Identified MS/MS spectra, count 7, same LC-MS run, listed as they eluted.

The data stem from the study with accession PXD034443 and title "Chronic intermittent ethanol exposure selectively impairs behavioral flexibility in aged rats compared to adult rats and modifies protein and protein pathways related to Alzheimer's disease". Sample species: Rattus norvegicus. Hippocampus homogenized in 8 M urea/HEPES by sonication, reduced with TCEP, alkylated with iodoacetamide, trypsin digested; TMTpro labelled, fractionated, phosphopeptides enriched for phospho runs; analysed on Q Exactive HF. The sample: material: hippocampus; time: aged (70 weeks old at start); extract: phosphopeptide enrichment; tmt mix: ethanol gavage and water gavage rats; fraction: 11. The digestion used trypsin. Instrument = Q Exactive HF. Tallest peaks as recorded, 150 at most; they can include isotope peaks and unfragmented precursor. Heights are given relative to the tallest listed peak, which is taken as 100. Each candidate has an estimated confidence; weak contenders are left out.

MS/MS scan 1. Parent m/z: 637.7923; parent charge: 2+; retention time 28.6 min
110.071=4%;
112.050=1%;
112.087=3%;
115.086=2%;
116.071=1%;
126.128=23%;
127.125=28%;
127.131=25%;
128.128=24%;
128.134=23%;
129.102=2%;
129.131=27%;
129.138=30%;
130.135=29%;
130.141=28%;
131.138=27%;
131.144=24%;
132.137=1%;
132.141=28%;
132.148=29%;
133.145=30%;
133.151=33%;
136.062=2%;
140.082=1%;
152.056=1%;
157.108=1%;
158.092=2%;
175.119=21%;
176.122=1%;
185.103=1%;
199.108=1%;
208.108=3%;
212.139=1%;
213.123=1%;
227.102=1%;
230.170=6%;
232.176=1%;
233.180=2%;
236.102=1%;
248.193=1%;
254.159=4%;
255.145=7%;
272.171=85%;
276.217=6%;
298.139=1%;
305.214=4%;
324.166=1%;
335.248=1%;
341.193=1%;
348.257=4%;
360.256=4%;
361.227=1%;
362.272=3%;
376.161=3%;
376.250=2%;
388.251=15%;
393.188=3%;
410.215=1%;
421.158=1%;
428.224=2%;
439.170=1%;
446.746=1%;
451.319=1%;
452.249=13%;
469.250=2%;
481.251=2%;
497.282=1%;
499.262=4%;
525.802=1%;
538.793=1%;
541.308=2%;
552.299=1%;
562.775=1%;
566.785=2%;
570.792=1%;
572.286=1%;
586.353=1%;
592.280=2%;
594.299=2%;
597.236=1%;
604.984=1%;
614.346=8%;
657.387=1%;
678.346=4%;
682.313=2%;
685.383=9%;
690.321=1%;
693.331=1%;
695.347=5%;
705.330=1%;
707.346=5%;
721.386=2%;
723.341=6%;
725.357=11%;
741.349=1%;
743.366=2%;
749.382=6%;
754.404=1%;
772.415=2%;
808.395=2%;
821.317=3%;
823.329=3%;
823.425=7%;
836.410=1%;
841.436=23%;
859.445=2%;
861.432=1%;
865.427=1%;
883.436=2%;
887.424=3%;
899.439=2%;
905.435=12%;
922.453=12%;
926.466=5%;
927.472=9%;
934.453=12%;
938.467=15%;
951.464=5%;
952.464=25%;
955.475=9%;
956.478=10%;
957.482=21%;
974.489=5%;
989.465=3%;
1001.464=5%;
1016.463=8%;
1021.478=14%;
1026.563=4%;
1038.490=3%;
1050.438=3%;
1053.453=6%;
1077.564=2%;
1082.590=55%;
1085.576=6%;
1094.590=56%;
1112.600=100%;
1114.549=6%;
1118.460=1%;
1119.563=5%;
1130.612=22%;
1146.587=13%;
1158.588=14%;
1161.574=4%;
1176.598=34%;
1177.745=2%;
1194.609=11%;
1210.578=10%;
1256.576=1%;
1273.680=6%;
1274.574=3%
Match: [TMTpro]-M[Oxidation]PEASS[Phospho]PR (confidence 98%)
Monoisotopic mass: 1273.5698 Da
Cleavages seen: 6 of 7
Protein: Monoglyceride lipase (Mgll, Q8R431)
Assignments:
112.087 immonium R-NH3
126.128 tag reporter
127.125 tag reporter
127.131 tag reporter
128.128 tag reporter
128.134 tag reporter
129.131 tag reporter
129.138 tag reporter
130.135 tag reporter
130.141 tag reporter
131.138 tag reporter
131.144 tag reporter
132.137 tag reporter
132.141 tag reporter
132.148 tag reporter
133.145 tag reporter
133.151 tag reporter
157.108 y1-H2O
158.092 y1-NH3
175.119 y1
176.122 y1+i
254.159 y2-H2O
255.145 y2-NH3
272.171 y2
305.214 intact tag
341.193 y3-H3PO4
421.158 y3-H2O
428.224 y4-H3PO4
439.170 y3
452.249 b1
499.262 y5-H3PO4
597.236 y5
614.346 b3-CH4SO
678.346 b3
685.383 b4-CH4SO
721.386 a4
725.357 y7-H3PO4
749.382 b4
772.415 b5-CH4SO
823.329 y7
836.410 b5
905.435 b6-H3PO4
1274.574 precursor

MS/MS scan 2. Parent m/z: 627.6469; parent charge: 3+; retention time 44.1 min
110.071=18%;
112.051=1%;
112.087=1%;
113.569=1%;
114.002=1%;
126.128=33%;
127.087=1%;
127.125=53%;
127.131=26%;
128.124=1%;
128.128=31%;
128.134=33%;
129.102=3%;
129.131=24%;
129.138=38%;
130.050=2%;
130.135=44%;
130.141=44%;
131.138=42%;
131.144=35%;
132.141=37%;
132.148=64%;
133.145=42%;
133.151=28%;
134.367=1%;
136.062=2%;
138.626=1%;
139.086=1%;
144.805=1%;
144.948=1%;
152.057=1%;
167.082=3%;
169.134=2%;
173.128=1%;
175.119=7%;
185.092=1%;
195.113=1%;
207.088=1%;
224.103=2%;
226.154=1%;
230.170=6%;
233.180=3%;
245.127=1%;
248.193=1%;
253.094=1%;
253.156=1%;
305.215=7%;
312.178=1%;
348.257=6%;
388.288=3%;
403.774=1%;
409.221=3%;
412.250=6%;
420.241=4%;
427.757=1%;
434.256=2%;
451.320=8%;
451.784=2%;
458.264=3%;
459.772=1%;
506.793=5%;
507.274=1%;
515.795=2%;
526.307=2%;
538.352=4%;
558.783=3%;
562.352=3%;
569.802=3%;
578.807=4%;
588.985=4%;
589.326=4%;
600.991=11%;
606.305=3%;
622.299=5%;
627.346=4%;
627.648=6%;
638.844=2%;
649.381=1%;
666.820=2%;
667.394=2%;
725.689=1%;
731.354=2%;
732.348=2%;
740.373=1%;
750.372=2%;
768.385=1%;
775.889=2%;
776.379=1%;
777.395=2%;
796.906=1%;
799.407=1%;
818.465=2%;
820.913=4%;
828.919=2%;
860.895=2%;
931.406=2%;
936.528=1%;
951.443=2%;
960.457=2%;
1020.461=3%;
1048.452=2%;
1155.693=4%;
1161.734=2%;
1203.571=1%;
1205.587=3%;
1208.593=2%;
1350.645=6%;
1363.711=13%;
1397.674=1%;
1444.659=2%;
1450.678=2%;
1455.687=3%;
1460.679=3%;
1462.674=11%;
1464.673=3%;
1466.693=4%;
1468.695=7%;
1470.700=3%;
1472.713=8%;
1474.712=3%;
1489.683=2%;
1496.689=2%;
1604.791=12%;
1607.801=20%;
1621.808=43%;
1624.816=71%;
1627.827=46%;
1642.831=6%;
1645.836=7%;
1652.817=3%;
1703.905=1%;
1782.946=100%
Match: [TMTpro]-DGEGS[Phospho]LDRESK[TMTpro] (confidence 90%)
Monoisotopic mass: 1879.9174 Da
Cleavages seen: 7 of 10
Assignments:
112.087 immonium R-NH3
126.128 tag reporter
127.125 tag reporter
127.131 tag reporter
128.124 tag reporter
128.128 tag reporter
128.134 tag reporter
129.131 tag reporter
129.138 tag reporter
130.135 tag reporter
130.141 tag reporter
131.138 tag reporter
131.144 tag reporter
132.141 tag reporter
132.148 tag reporter
133.145 tag reporter
133.151 tag reporter
305.215 intact tag
412.250 y4^2
420.241 b1
451.320 y1
526.307 y6^2
538.352 y2
558.783 b8-H3PO4^2
606.305 b3
627.648 precursor^3
649.381 y3-H2O
666.820 b10-H3PO4^2
667.394 y3
731.354 y10^2
732.348 b5-H3PO4
960.457 b7-H3PO4
1363.711 y10-H3PO4
1444.659 y10-NH3

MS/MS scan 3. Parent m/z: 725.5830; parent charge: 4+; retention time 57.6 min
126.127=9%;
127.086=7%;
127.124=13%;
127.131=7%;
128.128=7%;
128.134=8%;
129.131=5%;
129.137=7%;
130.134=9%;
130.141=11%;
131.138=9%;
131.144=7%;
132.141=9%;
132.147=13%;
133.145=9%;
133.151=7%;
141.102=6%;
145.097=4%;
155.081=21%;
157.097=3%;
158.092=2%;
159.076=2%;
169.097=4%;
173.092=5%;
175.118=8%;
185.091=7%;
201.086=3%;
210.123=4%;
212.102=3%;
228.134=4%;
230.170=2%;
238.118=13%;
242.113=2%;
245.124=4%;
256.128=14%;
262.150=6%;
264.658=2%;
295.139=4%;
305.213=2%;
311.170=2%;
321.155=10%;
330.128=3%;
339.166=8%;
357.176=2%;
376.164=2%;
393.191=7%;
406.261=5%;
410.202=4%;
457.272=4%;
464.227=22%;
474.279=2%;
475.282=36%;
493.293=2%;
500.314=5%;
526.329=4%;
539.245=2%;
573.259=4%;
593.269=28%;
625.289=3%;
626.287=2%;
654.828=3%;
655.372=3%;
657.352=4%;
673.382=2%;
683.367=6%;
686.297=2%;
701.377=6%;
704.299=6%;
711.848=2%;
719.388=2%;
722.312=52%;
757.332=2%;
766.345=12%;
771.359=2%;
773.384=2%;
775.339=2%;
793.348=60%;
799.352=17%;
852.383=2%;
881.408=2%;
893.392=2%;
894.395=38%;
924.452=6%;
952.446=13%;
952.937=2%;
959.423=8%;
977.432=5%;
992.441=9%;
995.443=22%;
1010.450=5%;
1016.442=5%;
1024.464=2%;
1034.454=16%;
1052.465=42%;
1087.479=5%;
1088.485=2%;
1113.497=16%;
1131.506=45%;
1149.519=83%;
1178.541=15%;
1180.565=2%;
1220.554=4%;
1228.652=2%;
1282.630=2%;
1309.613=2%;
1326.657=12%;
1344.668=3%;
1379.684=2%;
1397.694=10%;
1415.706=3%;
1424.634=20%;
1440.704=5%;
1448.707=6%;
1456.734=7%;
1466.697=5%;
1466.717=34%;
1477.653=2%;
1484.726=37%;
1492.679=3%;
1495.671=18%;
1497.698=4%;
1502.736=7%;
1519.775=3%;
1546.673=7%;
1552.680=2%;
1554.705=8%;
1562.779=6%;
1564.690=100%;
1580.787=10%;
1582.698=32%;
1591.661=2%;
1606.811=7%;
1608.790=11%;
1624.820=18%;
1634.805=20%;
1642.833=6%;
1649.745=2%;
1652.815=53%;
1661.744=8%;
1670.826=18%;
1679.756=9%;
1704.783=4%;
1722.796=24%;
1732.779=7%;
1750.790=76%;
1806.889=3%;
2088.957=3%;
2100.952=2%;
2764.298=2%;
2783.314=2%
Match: [TMTpro]-TS[Phospho]PEPQREDASPAPGTTAEEAMSR (confidence 99%)
Monoisotopic mass: 2898.3027 Da
Cleavages seen: 21 of 23
Assignments:
126.127 tag reporter
127.086 internal PG-CO
127.124 tag reporter
127.131 tag reporter
128.128 tag reporter
128.134 tag reporter
129.131 tag reporter
129.137 tag reporter
130.134 tag reporter
130.141 tag reporter
131.138 tag reporter
131.144 tag reporter
132.141 tag reporter
132.147 tag reporter
133.145 tag reporter
133.151 tag reporter
141.102 internal PA-CO
145.097 internal TA-CO
155.081 internal PG
157.097 internal SP-CO
158.092 y1-NH3
159.076 internal AS
169.097 internal PA
173.092 internal TA
175.118 y1
185.091 internal SP
201.086 internal AE
238.118 internal ASP-H2O
245.124 y2-NH3
256.128 internal ASP
262.150 y2
305.213 intact tag
330.128 internal AEE
357.176 internal PGTT
376.164 y3-NH3
393.191 y3
406.261 b1
464.227 y4
475.282 b2-H3PO4
573.259 b2
593.269 y5
626.287 internal PQRED
701.377 b4-H3PO4
704.299 y6-H2O
722.312 y6
771.359 a4
775.339 y7-H2O
793.348 y7
799.352 b4
894.395 y8
977.432 y9-H2O
995.443 y9
1024.464 b6
1034.454 y10-H2O
1052.465 y10
1131.506 y11-H2O
1149.519 y11
1180.565 b7
1220.554 y12
1309.613 b8
1326.657 b9-H3PO4
1397.694 b10-H3PO4
1424.634 b9
1477.653 b10-H2O
1484.726 b11-H3PO4
1495.671 b10
1554.705 a11
1564.690 b11-H2O
1582.698 b11
1652.815 b13-H3PO4
1661.744 b12-H2O
1679.756 b12
1722.796 a13
1732.779 b13-H2O
1750.790 b13
1806.889 b15-H3PO4
2088.957 b17-H2O
2100.952 y20

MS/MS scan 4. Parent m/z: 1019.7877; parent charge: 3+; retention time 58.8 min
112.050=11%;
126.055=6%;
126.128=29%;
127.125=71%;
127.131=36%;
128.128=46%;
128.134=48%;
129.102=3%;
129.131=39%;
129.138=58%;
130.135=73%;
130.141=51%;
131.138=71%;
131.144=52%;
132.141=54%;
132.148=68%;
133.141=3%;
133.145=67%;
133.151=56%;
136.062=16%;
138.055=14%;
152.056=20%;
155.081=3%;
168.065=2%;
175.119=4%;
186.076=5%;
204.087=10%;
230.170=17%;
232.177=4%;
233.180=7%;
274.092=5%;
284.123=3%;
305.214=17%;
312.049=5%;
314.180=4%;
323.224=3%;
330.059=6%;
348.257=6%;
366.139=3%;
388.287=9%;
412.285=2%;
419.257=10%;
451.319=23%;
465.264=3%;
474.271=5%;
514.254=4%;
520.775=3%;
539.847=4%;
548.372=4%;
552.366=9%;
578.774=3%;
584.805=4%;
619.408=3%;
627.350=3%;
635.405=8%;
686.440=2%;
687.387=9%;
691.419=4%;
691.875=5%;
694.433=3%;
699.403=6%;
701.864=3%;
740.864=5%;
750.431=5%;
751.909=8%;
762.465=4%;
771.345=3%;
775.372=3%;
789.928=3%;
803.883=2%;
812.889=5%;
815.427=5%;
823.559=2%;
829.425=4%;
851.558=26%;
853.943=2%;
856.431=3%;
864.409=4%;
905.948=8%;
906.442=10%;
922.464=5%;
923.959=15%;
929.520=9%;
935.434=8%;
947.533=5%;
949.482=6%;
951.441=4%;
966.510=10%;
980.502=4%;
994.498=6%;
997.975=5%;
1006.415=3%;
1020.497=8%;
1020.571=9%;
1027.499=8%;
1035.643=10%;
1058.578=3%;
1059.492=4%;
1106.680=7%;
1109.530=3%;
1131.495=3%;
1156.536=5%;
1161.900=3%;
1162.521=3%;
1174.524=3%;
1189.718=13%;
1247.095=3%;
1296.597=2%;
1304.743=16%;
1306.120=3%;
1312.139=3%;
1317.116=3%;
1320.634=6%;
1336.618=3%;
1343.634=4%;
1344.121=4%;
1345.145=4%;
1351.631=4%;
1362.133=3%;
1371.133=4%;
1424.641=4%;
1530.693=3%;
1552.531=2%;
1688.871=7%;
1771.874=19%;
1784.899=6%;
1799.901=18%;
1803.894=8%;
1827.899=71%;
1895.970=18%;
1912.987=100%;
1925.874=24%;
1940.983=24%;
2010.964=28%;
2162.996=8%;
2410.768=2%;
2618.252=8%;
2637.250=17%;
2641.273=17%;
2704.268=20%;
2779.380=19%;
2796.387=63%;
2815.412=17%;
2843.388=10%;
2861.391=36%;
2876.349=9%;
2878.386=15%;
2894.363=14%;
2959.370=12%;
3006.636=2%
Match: [TMTpro]-NK[TMTpro]PSAT[Phospho]DS[Phospho]EGEDDEDM[Oxidation]TK[TMTpro] (confidence 90%)
Monoisotopic mass: 3056.3392 Da
Cleavages seen: 8 of 17
Protein: ATP-binding cassette sub-family F member 1 (Abcf1, Q6MG08)
Assignments:
126.128 tag reporter
127.125 tag reporter
127.131 tag reporter
128.128 tag reporter
128.134 tag reporter
129.131 tag reporter
129.138 tag reporter
130.135 tag reporter
130.141 tag reporter
131.138 tag reporter
131.144 tag reporter
132.141 tag reporter
132.148 tag reporter
133.141 tag reporter
133.145 tag reporter
133.151 tag reporter
305.214 intact tag
419.257 b1
451.319 y1
552.366 y2
635.405 y3-CH4SO
699.403 y3
701.864 b7^2
750.431 y4-CH4SO
823.559 a2
851.558 b2
951.441 b12-H3PO4^2
994.498 y6-CH4SO
1035.643 b4
1106.680 b5
1109.530 y7-CH4SO
1189.718 b6-H3PO4
1304.743 b7-H3PO4
1424.641 y10-CH4SO

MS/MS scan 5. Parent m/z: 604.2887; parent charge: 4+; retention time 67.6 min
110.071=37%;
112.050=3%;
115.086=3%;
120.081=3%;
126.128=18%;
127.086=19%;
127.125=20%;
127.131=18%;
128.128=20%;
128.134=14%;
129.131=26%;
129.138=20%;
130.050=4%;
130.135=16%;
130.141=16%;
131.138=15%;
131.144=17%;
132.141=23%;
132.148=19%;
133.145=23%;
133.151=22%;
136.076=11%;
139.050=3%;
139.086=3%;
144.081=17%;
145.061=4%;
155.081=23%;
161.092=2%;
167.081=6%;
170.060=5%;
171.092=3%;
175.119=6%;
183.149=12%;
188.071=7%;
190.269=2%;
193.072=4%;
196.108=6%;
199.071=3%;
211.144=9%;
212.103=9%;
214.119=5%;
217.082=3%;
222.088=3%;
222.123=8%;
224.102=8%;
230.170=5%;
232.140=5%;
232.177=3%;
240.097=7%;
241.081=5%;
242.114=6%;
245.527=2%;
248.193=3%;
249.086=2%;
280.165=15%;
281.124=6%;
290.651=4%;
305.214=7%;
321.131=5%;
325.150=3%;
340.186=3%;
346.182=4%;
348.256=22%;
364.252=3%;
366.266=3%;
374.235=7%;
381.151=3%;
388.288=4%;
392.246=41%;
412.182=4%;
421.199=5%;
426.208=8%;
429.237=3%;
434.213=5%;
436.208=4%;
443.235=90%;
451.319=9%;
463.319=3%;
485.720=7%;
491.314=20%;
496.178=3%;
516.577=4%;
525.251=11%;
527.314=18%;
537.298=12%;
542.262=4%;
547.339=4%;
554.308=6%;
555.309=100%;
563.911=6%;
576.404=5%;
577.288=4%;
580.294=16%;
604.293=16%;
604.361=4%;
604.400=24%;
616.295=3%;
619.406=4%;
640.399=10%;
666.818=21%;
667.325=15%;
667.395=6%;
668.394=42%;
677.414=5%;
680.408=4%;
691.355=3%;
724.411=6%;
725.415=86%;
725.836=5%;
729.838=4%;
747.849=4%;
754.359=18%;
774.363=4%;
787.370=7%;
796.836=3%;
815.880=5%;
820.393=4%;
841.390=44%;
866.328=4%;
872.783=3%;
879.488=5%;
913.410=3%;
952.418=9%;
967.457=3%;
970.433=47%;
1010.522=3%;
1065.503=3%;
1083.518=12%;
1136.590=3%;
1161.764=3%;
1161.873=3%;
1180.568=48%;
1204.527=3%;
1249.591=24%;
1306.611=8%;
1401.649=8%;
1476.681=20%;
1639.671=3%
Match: [TMTpro]-SYLGPGSTS[Phospho]PLESSSHPNGR (confidence 90%)
Monoisotopic mass: 2413.1236 Da
Cleavages seen: 16 of 19
Protein: Sodium-dependent neutral amino acid transporter SLC6A17 (Slc6a17, P31662)
Assignments:
110.071 immonium H
126.128 tag reporter
127.086 internal GP-CO
127.125 tag reporter
127.131 tag reporter
128.128 tag reporter
128.134 tag reporter
129.131 tag reporter
129.138 tag reporter
130.135 tag reporter
130.141 tag reporter
131.138 tag reporter
131.144 tag reporter
132.141 tag reporter
132.148 tag reporter
133.145 tag reporter
133.151 tag reporter
136.076 immonium Y
145.061 internal GS
155.081 internal GP
175.119 y1
183.149 internal PL-CO
199.071 internal ES-H2O
211.144 internal PL
212.103 internal PN
217.082 internal ES
222.123 y4^2
224.102 internal PGS-H2O
232.140 y2
242.114 internal PGS
290.651 y5^2
305.214 intact tag
340.186 internal PLE
346.182 y3
364.252 a1
392.246 b1
421.199 y8^2
426.208 y4-NH3
443.235 y4
485.720 y9^2
527.314 a2
537.298 b2-H2O
542.262 y10^2
555.309 b2
563.911 y16^3
580.294 y5
640.399 a3
668.394 b3
725.415 b4
747.849 y15-H3PO4^2
754.359 y7
796.836 y15^2
841.390 y8
879.488 b6
952.418 y9-H2O
970.433 y9
1065.503 y10-H2O
1083.518 y10
1136.590 b9-H3PO4
1180.568 y11
1249.591 y12-H3PO4

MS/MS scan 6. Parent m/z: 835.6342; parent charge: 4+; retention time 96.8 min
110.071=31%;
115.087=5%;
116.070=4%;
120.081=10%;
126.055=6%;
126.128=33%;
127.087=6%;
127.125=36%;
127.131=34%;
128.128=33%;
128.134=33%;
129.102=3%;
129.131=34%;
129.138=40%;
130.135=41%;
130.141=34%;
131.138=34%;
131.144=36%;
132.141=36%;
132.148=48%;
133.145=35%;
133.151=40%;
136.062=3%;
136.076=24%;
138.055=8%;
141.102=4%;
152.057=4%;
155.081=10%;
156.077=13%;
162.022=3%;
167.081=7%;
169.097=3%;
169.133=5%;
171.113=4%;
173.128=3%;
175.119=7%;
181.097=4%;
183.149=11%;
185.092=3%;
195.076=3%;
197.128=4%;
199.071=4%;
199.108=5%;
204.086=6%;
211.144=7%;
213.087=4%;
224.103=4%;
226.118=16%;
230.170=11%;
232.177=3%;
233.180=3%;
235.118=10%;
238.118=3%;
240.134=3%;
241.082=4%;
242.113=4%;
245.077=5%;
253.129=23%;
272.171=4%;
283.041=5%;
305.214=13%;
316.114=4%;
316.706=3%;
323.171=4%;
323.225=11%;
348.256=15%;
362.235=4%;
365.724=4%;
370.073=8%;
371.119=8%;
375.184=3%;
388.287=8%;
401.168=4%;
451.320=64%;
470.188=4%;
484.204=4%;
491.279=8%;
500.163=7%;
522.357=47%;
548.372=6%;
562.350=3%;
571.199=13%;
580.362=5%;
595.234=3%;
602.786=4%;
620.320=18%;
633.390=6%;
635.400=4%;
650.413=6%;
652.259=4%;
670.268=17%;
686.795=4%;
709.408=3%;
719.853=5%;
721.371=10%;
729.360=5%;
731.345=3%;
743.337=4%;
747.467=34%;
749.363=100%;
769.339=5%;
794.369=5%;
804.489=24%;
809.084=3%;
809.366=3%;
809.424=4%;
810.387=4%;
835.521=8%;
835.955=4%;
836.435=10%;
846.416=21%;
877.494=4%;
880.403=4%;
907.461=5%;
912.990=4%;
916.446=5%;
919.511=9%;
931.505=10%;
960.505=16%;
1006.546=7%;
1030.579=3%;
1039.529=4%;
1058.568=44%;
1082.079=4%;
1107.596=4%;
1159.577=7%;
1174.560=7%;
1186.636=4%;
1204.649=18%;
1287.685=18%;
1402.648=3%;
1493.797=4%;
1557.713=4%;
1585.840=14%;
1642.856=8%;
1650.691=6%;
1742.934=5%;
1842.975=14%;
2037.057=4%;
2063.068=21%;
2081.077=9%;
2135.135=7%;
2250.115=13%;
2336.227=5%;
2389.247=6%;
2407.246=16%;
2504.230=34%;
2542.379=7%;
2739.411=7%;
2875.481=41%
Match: [TMTpro]-GEEEPLVGS[Phospho]EDEAVET[Phospho]PTSDGPQAK[TMTpro] (confidence 99%)
Monoisotopic mass: 3338.4977 Da
Cleavages seen: 15 of 24
Protein: Leukosialin (Spn, P13838)
Assignments:
126.128 tag reporter
127.125 tag reporter
127.131 tag reporter
128.128 tag reporter
128.134 tag reporter
129.131 tag reporter
129.138 tag reporter
130.135 tag reporter
130.141 tag reporter
131.138 tag reporter
131.144 tag reporter
132.141 tag reporter
132.148 tag reporter
133.145 tag reporter
133.151 tag reporter
305.214 intact tag
316.114 internal DEA
362.235 b1
365.724 y4-NH3^2
401.168 internal PTSD
451.320 y1
491.279 b2
522.357 y2
620.320 b3
633.390 y3-NH3
650.413 y3
721.371 a4
731.345 b4-H2O
747.467 y4
749.363 b4
804.489 y5
846.416 b5
919.511 y6
1006.546 y7
1030.579 a7
1058.568 b7
1107.596 y8
1186.636 y9-H2O
1204.649 y9
1287.685 y10-H3PO4
1557.713 b12-H3PO4

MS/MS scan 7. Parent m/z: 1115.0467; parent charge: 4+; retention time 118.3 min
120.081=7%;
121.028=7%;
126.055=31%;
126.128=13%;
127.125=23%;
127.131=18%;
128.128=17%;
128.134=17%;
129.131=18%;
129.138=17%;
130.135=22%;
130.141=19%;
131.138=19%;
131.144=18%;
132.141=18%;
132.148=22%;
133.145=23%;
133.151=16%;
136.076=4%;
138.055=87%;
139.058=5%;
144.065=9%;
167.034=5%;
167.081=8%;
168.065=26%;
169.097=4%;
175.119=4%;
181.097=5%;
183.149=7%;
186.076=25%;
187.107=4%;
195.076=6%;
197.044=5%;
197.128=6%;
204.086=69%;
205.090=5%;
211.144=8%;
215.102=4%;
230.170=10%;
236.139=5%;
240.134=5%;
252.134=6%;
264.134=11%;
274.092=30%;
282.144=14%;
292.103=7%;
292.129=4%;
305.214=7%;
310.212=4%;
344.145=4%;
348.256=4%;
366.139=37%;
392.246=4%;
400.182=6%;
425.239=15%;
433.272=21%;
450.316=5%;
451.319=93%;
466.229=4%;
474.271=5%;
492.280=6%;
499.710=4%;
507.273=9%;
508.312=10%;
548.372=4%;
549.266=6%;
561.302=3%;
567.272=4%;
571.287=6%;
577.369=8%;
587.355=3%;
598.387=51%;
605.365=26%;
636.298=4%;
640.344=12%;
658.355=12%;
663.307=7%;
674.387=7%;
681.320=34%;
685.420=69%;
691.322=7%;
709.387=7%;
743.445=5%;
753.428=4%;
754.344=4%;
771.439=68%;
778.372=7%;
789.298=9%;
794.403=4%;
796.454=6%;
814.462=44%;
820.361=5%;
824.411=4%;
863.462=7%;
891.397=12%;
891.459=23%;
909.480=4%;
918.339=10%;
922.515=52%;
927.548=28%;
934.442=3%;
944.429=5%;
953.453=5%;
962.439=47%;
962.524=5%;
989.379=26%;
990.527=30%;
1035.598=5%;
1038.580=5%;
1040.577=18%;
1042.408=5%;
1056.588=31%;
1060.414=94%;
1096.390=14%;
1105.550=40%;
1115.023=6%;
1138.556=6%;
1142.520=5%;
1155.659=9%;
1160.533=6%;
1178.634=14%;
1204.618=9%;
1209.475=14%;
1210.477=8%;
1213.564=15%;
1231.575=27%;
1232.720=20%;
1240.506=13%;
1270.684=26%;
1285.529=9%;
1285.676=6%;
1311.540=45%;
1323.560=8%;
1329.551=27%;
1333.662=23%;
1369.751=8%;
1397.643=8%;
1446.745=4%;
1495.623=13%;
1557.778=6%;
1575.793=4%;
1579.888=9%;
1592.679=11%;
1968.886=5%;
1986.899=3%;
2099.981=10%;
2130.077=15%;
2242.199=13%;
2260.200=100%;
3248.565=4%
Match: [TMTpro]-SDS[Phospho]DEAAPTAPS[Phospho]PPPSLLPPSPSTNPLVDVELESFK[TMTpro] (confidence 85%)
Monoisotopic mass: 4456.1513 Da
Cleavages seen: 18 of 35
Protein: Mitogen-activated protein kinase kinase kinase 10 (Map3k10, D3ZG83)
Assignments:
120.081 immonium F
126.128 tag reporter
127.125 tag reporter
127.131 tag reporter
128.128 tag reporter
128.134 tag reporter
129.131 tag reporter
129.138 tag reporter
130.135 tag reporter
130.141 tag reporter
131.138 tag reporter
131.144 tag reporter
132.141 tag reporter
132.148 tag reporter
133.145 tag reporter
133.151 tag reporter
169.097 internal AP
183.149 internal LP-CO
187.107 internal VD-CO
211.144 internal LP
215.102 internal VD
240.134 internal AAP
264.134 internal PPS-H2O
282.144 internal PPS
305.214 intact tag
310.212 internal PLV
344.145 internal DVE
392.246 b1
400.182 internal PSTN
425.239 internal PLVD
451.319 y1
466.229 internal PPSPS
492.280 internal PPPSL
507.273 b2
508.312 internal PPSLL
567.272 internal PPSPST
598.387 y2
605.365 internal PPPSLL
685.420 y3
691.322 b4-H3PO4
789.298 b4
796.454 y4-H2O
814.462 y4
820.361 b5-H3PO4
891.397 b6-H3PO4
918.339 b5
927.548 y5
962.439 b7-H3PO4
989.379 b6
1038.580 y6-H2O
1042.408 b7-H2O
1056.588 y6
1060.414 b7
1155.659 y7
1160.533 b9-H3PO4
1178.634 y19-NH3^2
1231.575 b10-H3PO4
1240.506 b9-H2O
1270.684 y8
1311.540 b10-H2O
1329.551 b10
1369.751 y9
1495.623 b12-H3PO4
1579.888 y11
1592.679 b13-H3PO4
1986.899 b17-H3PO4
2099.981 b18-H3PO4
2242.199 y18-H2O
2260.200 y18